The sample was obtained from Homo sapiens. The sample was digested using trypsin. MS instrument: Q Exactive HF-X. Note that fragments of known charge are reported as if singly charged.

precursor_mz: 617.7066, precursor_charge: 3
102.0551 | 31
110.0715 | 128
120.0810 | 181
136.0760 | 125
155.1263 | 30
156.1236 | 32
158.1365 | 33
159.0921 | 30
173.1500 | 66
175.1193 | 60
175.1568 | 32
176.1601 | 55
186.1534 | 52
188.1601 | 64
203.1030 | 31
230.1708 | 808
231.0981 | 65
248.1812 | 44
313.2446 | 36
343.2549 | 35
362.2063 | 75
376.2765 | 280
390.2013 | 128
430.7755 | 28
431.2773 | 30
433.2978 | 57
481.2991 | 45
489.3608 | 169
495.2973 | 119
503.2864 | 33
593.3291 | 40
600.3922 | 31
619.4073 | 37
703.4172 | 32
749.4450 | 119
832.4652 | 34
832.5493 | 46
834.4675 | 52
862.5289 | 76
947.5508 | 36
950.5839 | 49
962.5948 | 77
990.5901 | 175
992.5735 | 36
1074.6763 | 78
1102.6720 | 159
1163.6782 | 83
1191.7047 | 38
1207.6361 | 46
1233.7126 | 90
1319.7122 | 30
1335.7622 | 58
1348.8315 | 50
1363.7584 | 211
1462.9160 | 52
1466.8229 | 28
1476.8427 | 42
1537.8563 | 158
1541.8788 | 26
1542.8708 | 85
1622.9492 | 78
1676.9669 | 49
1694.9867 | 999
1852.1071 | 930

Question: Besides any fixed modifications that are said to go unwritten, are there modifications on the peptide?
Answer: Yes, this peptide carries a TMT 6/10/11-plex tag on the N-terminus, carbamidomethylation on C1, a TMT 6/10/11-plex tag on K3 and a TMT 6/10/11-plex tag on K9.

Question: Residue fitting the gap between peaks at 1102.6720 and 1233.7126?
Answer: The spacing comes out at 131.0406. That corresponds to methionine (M), residue mass 131.0405.

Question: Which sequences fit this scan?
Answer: [+229.1629]-C[+57.0215]LK[+229.1629]ELMELK[+229.1629] (very strong, 99%)

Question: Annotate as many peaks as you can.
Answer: 102.0551 is Imm-E; 230.1708 is whole tag; 362.2063 is a1; 376.2765 is y1; 390.2013 is b1; 430.7755 is b3(2+); 431.2773 is b3(2+)+i; 489.3608 is y2; 495.2973 is b4(2+); 503.2864 is b2; 600.3922 is y3-18; 749.4450 is y4; 832.5493 is a3; 862.5289 is y5; 1074.6763 is a5; 1102.6720 is b5; 1233.7126 is b6; 1348.8315 is y7

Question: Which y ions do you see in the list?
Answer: y1, y2, y4, y5 and y7.

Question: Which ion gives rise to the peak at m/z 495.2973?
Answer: You are looking at b4(2+) at m/z 495.2973, which corresponds to the first 4 residues (CLKE), charge 2+.